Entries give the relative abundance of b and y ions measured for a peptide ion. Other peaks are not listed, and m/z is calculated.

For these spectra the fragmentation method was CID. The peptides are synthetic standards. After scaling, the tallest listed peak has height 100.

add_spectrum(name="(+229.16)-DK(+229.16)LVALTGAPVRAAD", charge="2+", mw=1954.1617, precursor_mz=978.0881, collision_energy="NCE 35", peak_list=[(345.197, 4, "b1"), (570.822, 2, "y12^2+"), (600.392, 2, "b7^2+"), (628.341, 10, "y6"), (628.903, 4, "b8^2+"), (664.421, 8, "b9^2+"), (699.378, 2, "y7"), (702.455, 7, "b2"), (712.948, 1, "b10^2+"), (756.400, 6, "y8"), (762.482, 3, "b11^2+"), (805.993, 100, "y14^2+"), (815.539, 11, "b3"), (840.532, 18, "b12^2+"), (857.448, 8, "y9"), (876.051, 8, "b13^2+"), (911.569, 34, "b14^2+"), (914.608, 18, "b4"), (970.532, 1, "y10"), (985.645, 6, "b5"), (1041.569, 14, "y11"), (1098.729, 9, "b6"), (1140.637, 8, "y12"), (1199.776, 4, "b7"), (1253.721, 6, "y13"), (1256.798, 5, "b8"), (1327.835, 13, "b9"), (1523.956, 1, "b11"), (1610.979, 5, "y14")])

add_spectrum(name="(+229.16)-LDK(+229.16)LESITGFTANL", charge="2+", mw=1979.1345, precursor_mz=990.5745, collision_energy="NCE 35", peak_list=[(343.254, 5, "b1"), (458.281, 11, "b2"), (629.395, 9, "b7^2+"), (679.918, 11, "b8^2+"), (708.429, 17, "b9^2+"), (723.367, 2, "y7"), (781.963, 28, "b10^2+"), (815.539, 11, "b3"), (832.487, 22, "b11^2+"), (836.451, 1, "y8"), (868.006, 25, "b12^2+"), (923.483, 3, "y9"), (925.027, 100, "b13^2+"), (928.623, 5, "b4"), (1057.666, 12, "b5"), (1144.698, 5, "b6"), (1257.782, 10, "b7"), (1358.830, 6, "b8"), (1415.851, 3, "b9"), (1522.868, 5, "y12"), (1562.919, 5, "b10"), (1637.895, 4, "y13")])

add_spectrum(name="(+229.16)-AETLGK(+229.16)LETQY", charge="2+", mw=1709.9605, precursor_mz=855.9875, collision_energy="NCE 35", peak_list=[(301.207, 5, "b1"), (411.187, 1, "y3"), (430.250, 15, "b2"), (529.834, 23, "b6^2+"), (531.298, 12, "b3"), (586.376, 23, "b7^2+"), (644.382, 12, "b4"), (650.897, 43, "b8^2+"), (701.403, 45, "b5"), (765.451, 100, "b10^2+"), (1010.572, 5, "y6"), (1058.661, 7, "b6"), (1067.593, 21, "y7"), (1171.745, 4, "b7"), (1180.677, 8, "y8"), (1281.725, 14, "y9"), (1300.788, 5, "b8"), (1401.835, 2, "b9"), (1410.768, 7, "y10")])

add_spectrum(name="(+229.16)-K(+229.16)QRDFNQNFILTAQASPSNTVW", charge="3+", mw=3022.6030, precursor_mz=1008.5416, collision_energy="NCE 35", peak_list=[(436.298, 1, "b3^2+"), (493.811, 7, "b4^2+"), (587.428, 1, "b1"), (624.367, 2, "b6^2+"), (688.396, 3, "b7^2+"), (703.341, 15, "y6"), (745.417, 10, "b8^2+"), (790.373, 8, "y7"), (818.952, 29, "b9^2+"), (861.410, 7, "y8"), (875.494, 63, "b10^2+"), (932.036, 48, "b11^2+"), (982.560, 16, "b12^2+"), (986.615, 3, "b4"), (989.469, 2, "y9"), (1018.078, 17, "b13^2+"), (1060.506, 3, "y10"), (1082.107, 36, "b14^2+"), (1117.626, 48, "b15^2+"), (1161.142, 88, "b16^2+"), (1161.553, 100, "y11"), (1253.184, 10, "b18^2+"), (1274.638, 4, "y12"), (1310.206, 7, "b19^2+"), (1360.730, 16, "b20^2+"), (1410.264, 11, "b21^2+")])

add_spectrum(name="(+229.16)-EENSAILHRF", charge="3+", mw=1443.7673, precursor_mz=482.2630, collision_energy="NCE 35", peak_list=[(166.086, 1, "y1"), (230.127, 11, "y3^2+"), (286.669, 21, "y4^2+"), (322.187, 16, "y2"), (343.211, 19, "y5^2+"), (359.213, 3, "b1"), (378.729, 8, "y6^2+"), (422.245, 5, "y7^2+"), (459.246, 76, "y3"), (488.255, 3, "b2"), (543.788, 1, "y9^2+"), (562.301, 9, "b8^2+"), (572.330, 100, "y4"), (602.298, 11, "b3"), (640.351, 3, "b9^2+"), (685.414, 52, "y5"), (689.330, 28, "b4"), (756.452, 6, "y6"), (760.367, 72, "b5"), (873.452, 25, "b6"), (986.536, 5, "b7")])

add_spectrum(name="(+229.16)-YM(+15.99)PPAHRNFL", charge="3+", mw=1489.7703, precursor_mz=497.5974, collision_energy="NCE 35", peak_list=[(279.170, 4, "y2"), (343.690, 8, "y5^2+"), (379.209, 3, "y6^2+"), (393.213, 6, "y3"), (427.735, 3, "y7^2+"), (471.739, 6, "b6^2+"), (476.262, 100, "y8^2+"), (540.269, 18, "b2"), (549.314, 11, "y4"), (606.811, 7, "b8^2+"), (637.322, 2, "b3"), (680.345, 18, "b9^2+"), (686.373, 11, "y5"), (757.410, 6, "y6"), (805.412, 3, "b5"), (854.463, 5, "y7"), (951.516, 1, "y8")])

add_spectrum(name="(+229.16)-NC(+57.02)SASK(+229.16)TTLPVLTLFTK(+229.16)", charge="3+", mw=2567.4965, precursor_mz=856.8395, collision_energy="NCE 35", peak_list=[(344.213, 2, "b1"), (376.276, 14, "y1"), (476.307, 2, "y6^2+"), (477.323, 13, "y2"), (504.244, 3, "b2"), (553.805, 6, "b6^2+"), (574.368, 2, "y8^2+"), (591.276, 1, "b3"), (604.329, 9, "b7^2+"), (624.392, 34, "y3"), (654.853, 31, "b8^2+"), (662.313, 2, "b4"), (681.434, 2, "y10^2+"), (711.395, 100, "b9^2+"), (737.476, 18, "y4"), (749.345, 4, "b5"), (759.921, 10, "b10^2+"), (809.455, 29, "b11^2+"), (838.524, 36, "y5"), (865.997, 20, "b12^2+"), (910.587, 3, "y12^2+"), (916.521, 17, "b13^2+"), (951.608, 13, "y6"), (954.103, 4, "y13^2+"), (973.063, 16, "b14^2+"), (989.621, 4, "y14^2+"), (1033.137, 5, "y15^2+"), (1046.597, 14, "b15^2+"), (1050.676, 2, "y7"), (1097.121, 10, "b16^2+"), (1106.603, 3, "b6"), (1113.153, 4, "y16^2+"), (1147.729, 50, "y8"), (1207.651, 19, "b7"), (1260.813, 5, "y9"), (1308.698, 2, "b8"), (1361.861, 2, "y10"), (1421.782, 7, "b9"), (1462.908, 2, "y11")])

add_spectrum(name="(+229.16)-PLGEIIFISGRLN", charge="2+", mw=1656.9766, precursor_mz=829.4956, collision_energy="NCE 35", peak_list=[(327.223, 1, "b1"), (330.195, 1, "y6^2+"), (402.246, 1, "y3"), (440.307, 15, "b2"), (459.267, 3, "y4"), (497.328, 11, "b3"), (546.299, 10, "y5"), (581.335, 4, "y10^2+"), (626.371, 33, "b4"), (659.383, 13, "y6"), (666.388, 3, "y12^2+"), (706.927, 100, "b11^2+"), (739.455, 42, "b5"), (763.469, 69, "b12^2+"), (806.452, 33, "y7"), (852.539, 36, "b6"), (919.536, 18, "y8"), (999.608, 34, "b7"), (1032.620, 20, "y9"), (1112.692, 18, "b8"), (1161.663, 8, "y10"), (1199.724, 11, "b9"), (1218.684, 21, "y11"), (1331.768, 4, "y12"), (1412.846, 6, "b11")])